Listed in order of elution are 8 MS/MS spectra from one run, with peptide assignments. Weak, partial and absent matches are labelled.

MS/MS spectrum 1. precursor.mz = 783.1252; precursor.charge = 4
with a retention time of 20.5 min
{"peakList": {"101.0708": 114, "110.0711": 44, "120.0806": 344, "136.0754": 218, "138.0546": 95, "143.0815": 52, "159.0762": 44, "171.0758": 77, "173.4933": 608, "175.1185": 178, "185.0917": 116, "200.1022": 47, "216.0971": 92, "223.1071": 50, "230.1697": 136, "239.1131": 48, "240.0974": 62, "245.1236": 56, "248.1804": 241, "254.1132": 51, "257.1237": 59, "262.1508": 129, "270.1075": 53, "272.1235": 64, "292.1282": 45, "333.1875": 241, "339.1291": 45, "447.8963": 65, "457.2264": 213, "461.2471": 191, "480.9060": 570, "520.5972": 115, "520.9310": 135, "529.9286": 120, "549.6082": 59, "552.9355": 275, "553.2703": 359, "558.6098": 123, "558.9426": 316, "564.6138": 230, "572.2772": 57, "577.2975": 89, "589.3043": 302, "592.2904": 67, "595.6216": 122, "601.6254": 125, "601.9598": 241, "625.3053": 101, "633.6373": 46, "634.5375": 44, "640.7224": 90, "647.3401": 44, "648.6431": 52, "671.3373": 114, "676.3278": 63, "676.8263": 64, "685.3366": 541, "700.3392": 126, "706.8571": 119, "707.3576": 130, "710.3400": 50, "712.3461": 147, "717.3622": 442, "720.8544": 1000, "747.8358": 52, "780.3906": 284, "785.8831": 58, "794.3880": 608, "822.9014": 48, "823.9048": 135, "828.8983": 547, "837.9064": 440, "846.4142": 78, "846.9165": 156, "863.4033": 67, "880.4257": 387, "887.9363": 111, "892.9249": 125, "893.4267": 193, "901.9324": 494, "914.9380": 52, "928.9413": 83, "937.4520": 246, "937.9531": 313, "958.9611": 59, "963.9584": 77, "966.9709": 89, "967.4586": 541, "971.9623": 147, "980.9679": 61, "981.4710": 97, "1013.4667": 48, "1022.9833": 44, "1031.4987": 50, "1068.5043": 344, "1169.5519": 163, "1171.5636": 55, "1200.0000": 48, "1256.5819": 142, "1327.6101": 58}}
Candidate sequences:
1. [TMT6plex]-SSAAH[Carbamidomethyl]RQESEAFSQASTTSYQQQASR - 65%
2. anything else - 35%
Assignments: Q immonium (101.0708); H immonium (110.0711); F immonium (120.0806); Y immonium (136.0754); int AA (143.0815); int SA (159.0762); y1 (175.1185); int QA (200.1022); int SQ (216.0971); whole tag (230.1697); y2-NH3 (245.1236); int QQ (257.1237); y2 (262.1508); int YQ (292.1282); y3 (333.1875); b10+++ (457.2264); y4 (461.2471); b11+++ (480.9060); b12+++ (529.9286); b13+++ (558.9426); y5-NH3 (572.2772); b8++ (577.2975); y5 (589.3043); b14+++ (601.6254); b14+++ iso1 (601.9598); b15+++ (625.3053); b10-H2O++ (676.3278); b10-NH3++ (676.8263); b10++ (685.3366); y6-NH3 (700.3392); b11-NH3++ (712.3461); y6 (717.3622); b11++ (720.8544); b12++ (794.3880); b13-H2O++ (828.8983); b13++ (837.9064); y7-NH3 (863.4033); y7 (880.4257); b14-H2O++ (892.9249); b14-NH3++ (893.4267); b14++ (901.9324); b15-NH3++ (928.9413); b15++ (937.4520); b15++ iso1 (937.9531); y8 (967.4586); b16-H2O++ (971.9623); b16++ (980.9679); b16++ iso1 (981.4710); b17-NH3++ (1022.9833); b17++ (1031.4987); y9 (1068.5043); y10 (1169.5519); y11 (1256.5819); y12 (1327.6101)

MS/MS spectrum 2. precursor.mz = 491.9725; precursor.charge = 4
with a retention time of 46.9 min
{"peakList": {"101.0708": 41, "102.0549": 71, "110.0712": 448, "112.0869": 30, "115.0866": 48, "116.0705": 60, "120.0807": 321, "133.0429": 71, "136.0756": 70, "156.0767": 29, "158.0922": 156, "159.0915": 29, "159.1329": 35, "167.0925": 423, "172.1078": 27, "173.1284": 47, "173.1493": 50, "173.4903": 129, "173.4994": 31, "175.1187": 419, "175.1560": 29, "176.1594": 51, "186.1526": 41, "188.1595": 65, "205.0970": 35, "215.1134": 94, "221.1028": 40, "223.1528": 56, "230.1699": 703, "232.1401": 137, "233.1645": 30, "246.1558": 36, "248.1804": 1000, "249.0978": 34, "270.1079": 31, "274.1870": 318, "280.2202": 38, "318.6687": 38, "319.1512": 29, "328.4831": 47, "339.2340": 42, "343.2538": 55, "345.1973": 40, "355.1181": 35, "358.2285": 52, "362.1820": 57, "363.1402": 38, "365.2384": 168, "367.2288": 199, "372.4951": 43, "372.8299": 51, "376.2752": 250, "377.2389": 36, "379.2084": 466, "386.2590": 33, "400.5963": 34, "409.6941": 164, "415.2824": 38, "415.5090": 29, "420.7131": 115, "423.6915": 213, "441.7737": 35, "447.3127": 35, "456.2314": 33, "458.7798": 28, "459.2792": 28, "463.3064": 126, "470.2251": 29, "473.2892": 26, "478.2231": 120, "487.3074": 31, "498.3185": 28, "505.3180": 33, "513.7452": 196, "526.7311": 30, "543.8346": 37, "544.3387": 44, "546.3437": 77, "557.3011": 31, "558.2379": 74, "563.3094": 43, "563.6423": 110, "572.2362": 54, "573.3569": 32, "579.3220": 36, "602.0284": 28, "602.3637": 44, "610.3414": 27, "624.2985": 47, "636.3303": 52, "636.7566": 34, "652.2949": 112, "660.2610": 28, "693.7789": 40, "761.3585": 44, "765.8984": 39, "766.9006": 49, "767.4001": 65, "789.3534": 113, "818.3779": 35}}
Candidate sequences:
1. [TMT6plex]-FDC[Carbamidomethyl]HH[Carbamidomethyl]C[Carbamidomethyl]ENSLFGR - 50%
2. [TMT6plex]-FDC[Carbamidomethyl]H[Carbamidomethyl]HC[Carbamidomethyl]ENSLFGR - 25%
3. anything else - 25%
Assignments for the first candidate: E immonium (102.0549); H immonium (110.0712); R-NH3 immonium (112.0869); F immonium (120.0807); C(cam) immonium (133.0429); y1-NH3 (158.0922); y1 (175.1187); y2-NH3 (215.1134); whole tag (230.1699); y2 (232.1401); b5+++ (328.4831); y3-NH3 (362.1820); b1 (377.2389); y3 (379.2084); b6++ (572.2362); y5 (579.3220); a3 (624.2985); b7++ (636.7566); b3 (652.2949); b8++ (693.7789); a4 (761.3585); b4 (789.3534)

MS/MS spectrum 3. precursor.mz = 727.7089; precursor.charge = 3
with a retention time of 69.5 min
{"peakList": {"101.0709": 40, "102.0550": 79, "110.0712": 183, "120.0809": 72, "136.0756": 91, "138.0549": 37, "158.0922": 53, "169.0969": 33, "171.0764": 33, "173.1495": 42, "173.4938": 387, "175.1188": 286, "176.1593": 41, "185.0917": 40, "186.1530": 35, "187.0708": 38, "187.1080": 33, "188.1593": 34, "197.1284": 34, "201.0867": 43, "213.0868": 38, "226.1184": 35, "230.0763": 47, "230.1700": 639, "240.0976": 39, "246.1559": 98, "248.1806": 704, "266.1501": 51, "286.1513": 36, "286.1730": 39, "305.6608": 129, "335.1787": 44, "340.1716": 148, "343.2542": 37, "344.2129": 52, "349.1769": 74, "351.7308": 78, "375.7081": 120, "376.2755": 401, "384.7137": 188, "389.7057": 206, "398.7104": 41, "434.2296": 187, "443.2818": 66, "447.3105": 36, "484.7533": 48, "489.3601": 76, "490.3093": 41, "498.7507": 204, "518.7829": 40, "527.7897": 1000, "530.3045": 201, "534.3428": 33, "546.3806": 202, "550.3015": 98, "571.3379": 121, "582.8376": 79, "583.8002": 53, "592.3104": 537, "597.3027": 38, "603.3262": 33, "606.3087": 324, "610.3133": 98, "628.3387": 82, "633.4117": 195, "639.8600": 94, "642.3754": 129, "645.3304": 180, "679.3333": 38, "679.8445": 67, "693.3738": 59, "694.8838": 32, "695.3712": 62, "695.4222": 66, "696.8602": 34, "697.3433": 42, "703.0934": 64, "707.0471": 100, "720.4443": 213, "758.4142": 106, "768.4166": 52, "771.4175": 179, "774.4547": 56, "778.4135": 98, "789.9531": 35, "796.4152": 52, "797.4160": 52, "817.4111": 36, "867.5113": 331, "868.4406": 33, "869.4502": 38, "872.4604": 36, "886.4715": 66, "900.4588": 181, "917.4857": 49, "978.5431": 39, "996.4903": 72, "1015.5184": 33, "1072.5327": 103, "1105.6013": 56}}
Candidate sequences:
1. [TMT6plex]-H[Carbamidomethyl]ADSVAELGEQIDNLQR - 70%
2. anything else - 30%
Assignments: Q immonium (101.0709); E immonium (102.0550); H immonium (110.0712); y1-NH3 (158.0922); y1 (175.1188); whole tag (230.1700); y2-NH3 (286.1513); b3++ (305.6608); b4-H2O++ (340.1716); b4++ (349.1769); b5-H2O++ (389.7057); b5++ (398.7104); b6++ (434.2296); b7++ (498.7507); y4 (530.3045); b9++ (583.8002); b3 (610.3133); y5 (645.3304); b4-H2O (679.3333); b4 (697.3433); y6 (758.4142); a5 (768.4166); b5 (796.4152); b5 iso1 (797.4160); b13-H2O++ (817.4111); y7-NH3 (869.4502); y7 (886.4715); b7 (996.4903); y8 (1015.5184); y9 (1072.5327)

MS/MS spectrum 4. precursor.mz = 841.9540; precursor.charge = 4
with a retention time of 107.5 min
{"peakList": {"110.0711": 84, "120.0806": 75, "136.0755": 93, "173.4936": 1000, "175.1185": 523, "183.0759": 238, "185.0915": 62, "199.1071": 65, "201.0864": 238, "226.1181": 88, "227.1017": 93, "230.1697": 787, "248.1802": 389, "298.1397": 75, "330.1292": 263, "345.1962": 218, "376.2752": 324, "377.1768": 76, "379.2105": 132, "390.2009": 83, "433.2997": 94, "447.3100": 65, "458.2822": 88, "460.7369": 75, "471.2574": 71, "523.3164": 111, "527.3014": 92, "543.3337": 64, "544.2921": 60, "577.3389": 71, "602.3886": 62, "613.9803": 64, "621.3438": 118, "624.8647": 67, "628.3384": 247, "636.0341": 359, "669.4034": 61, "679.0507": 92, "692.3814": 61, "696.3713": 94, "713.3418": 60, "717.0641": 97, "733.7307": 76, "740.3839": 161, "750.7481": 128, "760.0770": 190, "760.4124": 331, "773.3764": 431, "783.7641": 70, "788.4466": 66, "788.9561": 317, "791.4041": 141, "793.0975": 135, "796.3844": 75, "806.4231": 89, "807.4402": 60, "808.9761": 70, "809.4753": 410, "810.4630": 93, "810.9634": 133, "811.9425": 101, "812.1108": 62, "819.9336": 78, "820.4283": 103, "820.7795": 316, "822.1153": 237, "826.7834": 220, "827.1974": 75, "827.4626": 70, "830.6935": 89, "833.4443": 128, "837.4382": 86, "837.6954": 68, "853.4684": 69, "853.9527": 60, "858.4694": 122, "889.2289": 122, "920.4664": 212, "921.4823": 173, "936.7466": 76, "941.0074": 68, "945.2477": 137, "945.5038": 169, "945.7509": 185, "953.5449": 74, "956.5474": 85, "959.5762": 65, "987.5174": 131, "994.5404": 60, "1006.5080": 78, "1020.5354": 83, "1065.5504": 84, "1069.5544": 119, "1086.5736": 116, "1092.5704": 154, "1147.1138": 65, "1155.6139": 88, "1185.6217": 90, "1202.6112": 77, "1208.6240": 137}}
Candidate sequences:
1. [TMT6plex]-DAQGRPQVVPVK[TMT6plex]GDENEVTIPGLESDR as its M+1 isotope - 99%
Mods: a TMT 6/10/11-plex tag on the N-terminus and a TMT 6/10/11-plex tag on K12
Cleavages seen: 15 of 26
Assignments: y1 (175.1185); whole tag (230.1697); b1 (345.1962); y3 (377.1768); b5++ (379.2105); b3 (544.2921); b14+++ (636.0341); b15+++ (679.0507); y17+++ (696.3713); b16+++ (717.0641); b5-NH3 (740.3839); b17+++ (760.0770); b17+++ iso1 (760.4124); y7 (773.3764); b18+++ (793.0975); b19+++ (826.7834); y21+++ (837.4382); b14++ (953.5449); y9 (987.5174); y10-NH3 (1069.5544); y10 (1086.5736); y18++ (1092.5704)

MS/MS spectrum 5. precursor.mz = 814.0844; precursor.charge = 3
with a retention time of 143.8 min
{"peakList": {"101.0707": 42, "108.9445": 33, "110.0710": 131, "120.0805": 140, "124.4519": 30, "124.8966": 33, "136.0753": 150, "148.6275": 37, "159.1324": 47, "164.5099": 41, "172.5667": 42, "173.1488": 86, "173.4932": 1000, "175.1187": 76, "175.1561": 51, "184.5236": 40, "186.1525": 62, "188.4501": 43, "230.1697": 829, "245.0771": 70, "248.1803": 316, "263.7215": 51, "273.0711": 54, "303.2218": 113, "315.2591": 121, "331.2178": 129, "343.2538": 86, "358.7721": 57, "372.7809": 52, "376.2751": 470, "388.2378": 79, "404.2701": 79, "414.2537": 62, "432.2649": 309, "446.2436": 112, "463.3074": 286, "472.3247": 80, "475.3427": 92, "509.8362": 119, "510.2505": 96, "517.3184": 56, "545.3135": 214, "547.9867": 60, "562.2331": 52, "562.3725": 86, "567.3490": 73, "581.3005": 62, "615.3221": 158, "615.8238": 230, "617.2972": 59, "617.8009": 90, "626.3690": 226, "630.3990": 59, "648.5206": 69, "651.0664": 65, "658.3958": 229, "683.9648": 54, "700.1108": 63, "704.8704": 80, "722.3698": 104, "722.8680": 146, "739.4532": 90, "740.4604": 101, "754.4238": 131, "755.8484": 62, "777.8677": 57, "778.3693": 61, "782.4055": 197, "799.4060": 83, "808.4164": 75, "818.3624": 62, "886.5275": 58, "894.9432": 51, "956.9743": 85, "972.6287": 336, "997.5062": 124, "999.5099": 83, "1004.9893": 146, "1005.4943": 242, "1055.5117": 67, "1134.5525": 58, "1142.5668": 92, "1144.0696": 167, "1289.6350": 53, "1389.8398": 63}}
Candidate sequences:
1. [TMT6plex]-TTPPQQDVDGTYFLYSK[TMT6plex] plus a sodium ion in place of a proton (+21.982 Da), site not determined - 90%
Assignments: Q immonium (101.0707); F immonium (120.0805); Y immonium (136.0753); whole tag (230.1697); a1 (303.2218); b1 (331.2178); y1 (376.2751); a2 (404.2701); b2-H2O (414.2537); b2 (432.2649); y2 (463.3074); b4 (626.3690); y10++ (722.3698); y10++ iso1 (722.8680); y4 (739.4532); b5 (754.4238); p-NH3+++ (808.4164); y5 (886.5275); b7 (997.5062); y15++ (1004.9893); y15++ iso1 (1005.4943); y16++ (1055.5117)

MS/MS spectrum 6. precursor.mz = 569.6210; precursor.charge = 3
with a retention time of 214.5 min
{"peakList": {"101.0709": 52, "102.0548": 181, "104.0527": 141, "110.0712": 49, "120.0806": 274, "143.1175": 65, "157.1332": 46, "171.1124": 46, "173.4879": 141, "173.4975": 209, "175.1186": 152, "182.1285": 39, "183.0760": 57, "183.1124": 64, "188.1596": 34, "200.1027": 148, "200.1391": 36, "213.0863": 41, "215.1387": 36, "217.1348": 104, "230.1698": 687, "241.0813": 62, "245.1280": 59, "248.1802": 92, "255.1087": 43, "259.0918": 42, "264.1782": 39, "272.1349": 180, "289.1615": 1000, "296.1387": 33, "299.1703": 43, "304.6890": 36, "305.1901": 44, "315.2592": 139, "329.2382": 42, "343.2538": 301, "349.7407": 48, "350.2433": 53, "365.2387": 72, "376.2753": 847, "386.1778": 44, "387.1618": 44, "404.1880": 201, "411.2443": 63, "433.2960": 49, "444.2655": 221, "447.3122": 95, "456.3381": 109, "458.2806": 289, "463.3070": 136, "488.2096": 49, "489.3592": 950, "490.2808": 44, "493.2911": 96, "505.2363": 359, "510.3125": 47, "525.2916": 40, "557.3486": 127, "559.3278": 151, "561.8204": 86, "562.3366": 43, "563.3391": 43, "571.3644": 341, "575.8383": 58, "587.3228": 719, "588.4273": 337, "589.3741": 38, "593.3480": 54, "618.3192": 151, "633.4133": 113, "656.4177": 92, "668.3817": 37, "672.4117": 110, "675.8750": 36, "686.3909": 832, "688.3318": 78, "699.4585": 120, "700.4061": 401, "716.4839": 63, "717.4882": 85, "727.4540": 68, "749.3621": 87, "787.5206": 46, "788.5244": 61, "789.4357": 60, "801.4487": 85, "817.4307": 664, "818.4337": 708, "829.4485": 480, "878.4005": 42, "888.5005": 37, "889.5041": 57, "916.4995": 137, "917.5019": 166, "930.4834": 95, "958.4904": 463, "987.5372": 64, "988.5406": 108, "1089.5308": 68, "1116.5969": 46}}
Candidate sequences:
1. [TMT6plex]-IDELEEMLTN[Deamidated]NR - 99%
Mods: a TMT 6/10/11-plex tag on the N-terminus and deamidation on N10
Cleavages seen: 11 of 11
Assignments: E immonium (102.0548); M immonium (104.0527); y1 (175.1186); whole tag (230.1698); y2-NH3 (272.1349); y2 (289.1615); a1 (315.2592); b1 (343.2538); y3-H2O (386.1778); y3-NH3 (387.1618); y3 (404.1880); b2 (458.2806); y4-NH3 (488.2096); y4 (505.2363); a3 (559.3278); b3 (587.3228); y5 (618.3192); a4 (672.4117); b4 (700.4061); y6 (749.3621); a5 (801.4487); b5 (829.4485); y7 (878.4005); b6 (958.4904); b7 (1089.5308)

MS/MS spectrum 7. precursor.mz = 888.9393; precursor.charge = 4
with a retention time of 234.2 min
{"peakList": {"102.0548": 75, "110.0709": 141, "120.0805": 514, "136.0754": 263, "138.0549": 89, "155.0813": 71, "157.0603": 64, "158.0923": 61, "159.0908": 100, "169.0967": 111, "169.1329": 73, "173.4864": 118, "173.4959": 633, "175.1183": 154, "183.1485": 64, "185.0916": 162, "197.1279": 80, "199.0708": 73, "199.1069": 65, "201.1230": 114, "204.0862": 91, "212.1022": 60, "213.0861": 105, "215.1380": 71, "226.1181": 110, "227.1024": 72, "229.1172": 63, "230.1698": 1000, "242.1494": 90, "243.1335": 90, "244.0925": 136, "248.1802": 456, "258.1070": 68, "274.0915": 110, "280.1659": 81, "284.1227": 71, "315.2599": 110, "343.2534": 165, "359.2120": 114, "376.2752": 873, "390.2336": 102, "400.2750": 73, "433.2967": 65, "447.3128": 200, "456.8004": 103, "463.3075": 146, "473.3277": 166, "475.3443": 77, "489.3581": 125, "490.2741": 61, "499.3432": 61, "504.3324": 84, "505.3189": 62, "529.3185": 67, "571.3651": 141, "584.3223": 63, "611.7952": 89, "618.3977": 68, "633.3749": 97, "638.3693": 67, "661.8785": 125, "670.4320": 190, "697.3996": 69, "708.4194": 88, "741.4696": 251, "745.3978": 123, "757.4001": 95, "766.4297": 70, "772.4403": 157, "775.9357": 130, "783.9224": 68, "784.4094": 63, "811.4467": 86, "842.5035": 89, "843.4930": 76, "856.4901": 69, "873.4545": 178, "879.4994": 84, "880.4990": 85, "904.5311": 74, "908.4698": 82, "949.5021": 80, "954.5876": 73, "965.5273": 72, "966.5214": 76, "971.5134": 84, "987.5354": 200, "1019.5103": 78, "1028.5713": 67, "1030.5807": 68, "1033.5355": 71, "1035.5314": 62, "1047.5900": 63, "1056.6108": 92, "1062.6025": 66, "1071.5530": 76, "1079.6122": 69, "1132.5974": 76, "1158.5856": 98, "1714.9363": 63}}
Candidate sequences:
1. [TMT6plex]-ELVVAYGTTENSPVTFMNFPEDTM[Oxidation]EQK[TMT6plex] as its M+1 isotope - 80%
2. anything else - 20%
Assignments: E immonium (102.0548); F immonium (120.0805); Y immonium (136.0754); whole tag (230.1698); b1 (359.2120); y1 (376.2752); y2 (504.3324); b3 (571.3651); y8++ (611.7952); y3 (633.3749); b4 (670.4320); b5 (741.4696); b6 (904.5311); b8 (1062.6025); y8-CH4SO (1158.5856)

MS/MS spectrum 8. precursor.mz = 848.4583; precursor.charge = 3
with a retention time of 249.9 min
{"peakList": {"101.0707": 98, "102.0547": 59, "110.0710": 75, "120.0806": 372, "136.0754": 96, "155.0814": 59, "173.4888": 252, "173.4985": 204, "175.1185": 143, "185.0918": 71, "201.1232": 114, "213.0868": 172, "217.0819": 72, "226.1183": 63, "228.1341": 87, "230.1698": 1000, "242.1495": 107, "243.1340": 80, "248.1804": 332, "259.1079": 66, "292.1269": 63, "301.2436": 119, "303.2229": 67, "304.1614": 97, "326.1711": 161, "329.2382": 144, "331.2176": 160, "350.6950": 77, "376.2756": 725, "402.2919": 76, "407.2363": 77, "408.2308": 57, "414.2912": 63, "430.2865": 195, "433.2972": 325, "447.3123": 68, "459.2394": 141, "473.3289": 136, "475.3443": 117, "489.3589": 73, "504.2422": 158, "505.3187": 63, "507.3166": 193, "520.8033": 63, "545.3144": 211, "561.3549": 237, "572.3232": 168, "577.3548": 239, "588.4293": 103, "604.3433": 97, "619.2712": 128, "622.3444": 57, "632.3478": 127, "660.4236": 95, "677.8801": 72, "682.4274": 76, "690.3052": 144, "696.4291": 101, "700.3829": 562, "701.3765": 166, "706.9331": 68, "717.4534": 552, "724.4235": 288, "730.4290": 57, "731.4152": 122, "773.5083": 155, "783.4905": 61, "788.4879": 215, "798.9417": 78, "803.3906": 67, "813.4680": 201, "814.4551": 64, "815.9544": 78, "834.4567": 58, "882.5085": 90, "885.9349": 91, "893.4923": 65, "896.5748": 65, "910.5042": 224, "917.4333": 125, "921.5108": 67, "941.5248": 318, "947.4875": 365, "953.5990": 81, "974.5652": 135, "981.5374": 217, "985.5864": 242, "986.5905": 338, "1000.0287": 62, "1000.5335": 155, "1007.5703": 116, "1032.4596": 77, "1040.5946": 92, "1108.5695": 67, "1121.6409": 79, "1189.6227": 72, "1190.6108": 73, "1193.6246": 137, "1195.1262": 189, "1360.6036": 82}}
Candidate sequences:
1. [TMT6plex]-VTDSVTDLEFTVPDLVQGK[TMT6plex] with a sodium ion in place of a proton (+21.982 Da); the site is not settled - 90%
Assignments: Q immonium (101.0707); E immonium (102.0547); F immonium (120.0806); whole tag (230.1698); a1 (301.2436); b1 (329.2382); y1 (376.2756); a2 (402.2919); b2 (430.2865); y2 (433.2972); b3 (545.3144); y3 (561.3549); y9++ (604.3433); b4 (632.3478); y4 (660.4236); y10++ (677.8801); b5 (731.4152); y5 (773.5083); y12++ (798.9417); b6-H2O (814.4551); y6-NH3 (893.4923); b7 (947.4875); y16++ (1000.0287); y7 (1007.5703); b9 (1189.6227)

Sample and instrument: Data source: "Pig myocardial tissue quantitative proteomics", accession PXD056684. The sample analysed here came from Sus scrofa domesticus. The protein sample was treated with trypsin for digestion. The mass spectrometer used was Orbitrap Fusion, with HCD as the fragmentation method.